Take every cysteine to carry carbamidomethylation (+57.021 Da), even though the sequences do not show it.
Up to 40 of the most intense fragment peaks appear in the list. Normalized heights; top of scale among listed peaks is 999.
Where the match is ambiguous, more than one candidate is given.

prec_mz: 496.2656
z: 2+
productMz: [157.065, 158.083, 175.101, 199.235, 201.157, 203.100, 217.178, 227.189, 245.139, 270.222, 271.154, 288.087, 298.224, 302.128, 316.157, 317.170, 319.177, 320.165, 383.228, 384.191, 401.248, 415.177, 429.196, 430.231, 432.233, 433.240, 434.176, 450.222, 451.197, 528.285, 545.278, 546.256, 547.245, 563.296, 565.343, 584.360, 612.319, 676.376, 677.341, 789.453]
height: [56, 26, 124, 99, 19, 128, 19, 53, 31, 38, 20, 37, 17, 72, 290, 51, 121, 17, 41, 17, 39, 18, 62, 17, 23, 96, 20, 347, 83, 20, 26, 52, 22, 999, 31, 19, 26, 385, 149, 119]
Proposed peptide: SDLIIMGSR
Estimated probability: 99%
Other contenders: n/a
Modified residues: none
Chemical formula: C41H74N12O14S
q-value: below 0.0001
Species: Trichodesmium erythraeum
Order not fixed by the main ion series: S1-D2, G7-R9
Ion assignments: 316.157 [b3]; 319.177 [y3]; 450.222 [y4]; 545.278 [y5-H2O]; 546.256 [y5-NH3]; 563.296 [y5]; 676.376 [y6]; 789.453 [y7]

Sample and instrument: The sample was sourced from Trichodesmium erythraeum IMS101. Conditions of this sample: strain: IMS101. Proteolysis was carried out with trypsin. For these measurements the instrument was Orbitrap Fusion.